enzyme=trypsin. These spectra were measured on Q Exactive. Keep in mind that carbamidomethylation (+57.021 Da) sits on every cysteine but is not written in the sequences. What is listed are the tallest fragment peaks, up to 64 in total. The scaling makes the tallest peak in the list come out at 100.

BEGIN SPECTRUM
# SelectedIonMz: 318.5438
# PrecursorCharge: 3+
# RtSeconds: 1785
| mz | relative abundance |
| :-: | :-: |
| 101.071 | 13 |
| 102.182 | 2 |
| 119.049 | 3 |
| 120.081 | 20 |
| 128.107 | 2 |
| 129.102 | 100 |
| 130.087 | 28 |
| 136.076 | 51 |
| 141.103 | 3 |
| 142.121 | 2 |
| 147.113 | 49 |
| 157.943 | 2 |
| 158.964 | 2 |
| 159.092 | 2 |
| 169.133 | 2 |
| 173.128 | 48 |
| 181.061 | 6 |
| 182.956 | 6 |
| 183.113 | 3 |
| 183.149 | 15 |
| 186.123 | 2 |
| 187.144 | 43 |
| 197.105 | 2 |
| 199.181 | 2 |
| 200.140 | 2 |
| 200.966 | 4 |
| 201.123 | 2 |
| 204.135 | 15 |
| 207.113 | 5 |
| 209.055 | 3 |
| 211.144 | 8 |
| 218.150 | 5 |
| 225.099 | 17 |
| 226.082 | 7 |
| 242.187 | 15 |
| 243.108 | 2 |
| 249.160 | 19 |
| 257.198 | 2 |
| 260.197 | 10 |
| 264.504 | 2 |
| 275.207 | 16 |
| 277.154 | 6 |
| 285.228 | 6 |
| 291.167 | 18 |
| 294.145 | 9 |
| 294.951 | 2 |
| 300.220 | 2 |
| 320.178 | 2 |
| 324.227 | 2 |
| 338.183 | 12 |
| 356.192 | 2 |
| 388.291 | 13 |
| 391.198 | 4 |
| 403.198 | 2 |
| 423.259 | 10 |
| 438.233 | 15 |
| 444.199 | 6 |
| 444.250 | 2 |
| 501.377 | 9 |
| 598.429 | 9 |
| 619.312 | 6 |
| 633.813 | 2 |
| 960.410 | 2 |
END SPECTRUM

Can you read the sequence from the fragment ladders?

A precursor at m/z 318.5438 with charge 3+ means a neutral mass of 952.610 Da.

y series, read from the C-terminus, starting from water plus a proton (19.018):
y1 147.113: +128.095 = K
y2 275.207: +128.094 = K
y3 388.291: +113.084 = L/I
y4 501.377: +113.086 = L/I
y5 598.429: +97.052 = P
Difference between MH+ and the last y ion: 355.19 = a stretch that the mass alone does not identify

b series, N-terminal end first, starting from the mass of a proton (1.007):
b2 243.108: +242.101 = a mass that would fit N + Q
b3 356.192: +113.084 = L/I

Sequence with mass gaps: {242.101}LPLLKK. Any L could be I.

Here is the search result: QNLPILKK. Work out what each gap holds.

Gap 242.101 -> QN (242.102)
Total: 952.607 Da calculated, 952.610 Da from the precursor.

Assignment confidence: 99%
Assigned peaks: 147.113 = y1; 275.207 = y2; 388.291 = y3; 501.377 = y4; 598.429 = y5; 243.108 = b2; 356.192 = b3; 129.102 = y1-H2O; 130.087 = y1-NH3; 257.198 = y2-H2O; 225.099 = b2-H2O; 226.082 = b2-NH3; 338.183 = b3-H2O; 101.071 = a1; 324.227 = internal-LPI